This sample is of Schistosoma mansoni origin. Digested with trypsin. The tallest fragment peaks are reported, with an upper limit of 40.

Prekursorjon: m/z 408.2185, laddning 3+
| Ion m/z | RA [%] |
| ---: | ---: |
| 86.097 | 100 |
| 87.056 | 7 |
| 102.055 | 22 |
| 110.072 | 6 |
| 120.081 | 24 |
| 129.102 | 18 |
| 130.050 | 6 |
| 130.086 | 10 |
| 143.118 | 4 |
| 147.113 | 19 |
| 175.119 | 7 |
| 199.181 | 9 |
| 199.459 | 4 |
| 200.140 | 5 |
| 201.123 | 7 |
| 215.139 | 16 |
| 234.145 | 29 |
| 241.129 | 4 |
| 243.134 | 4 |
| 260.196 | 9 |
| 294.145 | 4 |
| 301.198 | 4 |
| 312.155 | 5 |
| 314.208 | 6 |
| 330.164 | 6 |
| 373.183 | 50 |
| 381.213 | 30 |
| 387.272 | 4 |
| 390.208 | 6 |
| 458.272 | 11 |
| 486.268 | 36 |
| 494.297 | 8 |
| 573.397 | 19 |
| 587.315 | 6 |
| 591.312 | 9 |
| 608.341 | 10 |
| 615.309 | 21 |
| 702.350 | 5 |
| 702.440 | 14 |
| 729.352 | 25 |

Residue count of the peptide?
It has 10 residues.

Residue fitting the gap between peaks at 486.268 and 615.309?
The gap comes to 129.041. The residue that fits is glutamate (E), residue mass 129.043.

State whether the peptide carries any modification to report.
Modifications to report: none.

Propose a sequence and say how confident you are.
TRDIENLFSK (0.99)

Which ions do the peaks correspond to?
147.113 -> y1, 234.145 -> y2, 381.213 -> y3, 494.297 -> y4, 608.341 -> y5, 373.183 -> b3, 486.268 -> b4, 615.309 -> b5, 729.352 -> b6, 129.102 -> y1-H2O, 130.086 -> y1-NH3, 591.312 -> y5-NH3, 241.129 -> b2-NH3, 458.272 -> a4, 587.315 -> a5, 215.139 -> IE-CO internal, 243.134 -> IE internal, 86.097 -> L/I immonium, 87.056 -> N immonium, 102.055 -> E immonium, 120.081 -> F immonium

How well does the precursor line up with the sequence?
The error is -1.4 ppm relative to the theoretical m/z of 408.2191.

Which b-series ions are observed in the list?
b3, b4, b5 and b6.

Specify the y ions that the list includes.
y1, y2, y3, y4 and y5.

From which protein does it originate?
Arginine/serine-rich splicing factor, putative (A0A5K4F676), residues 19 to 28.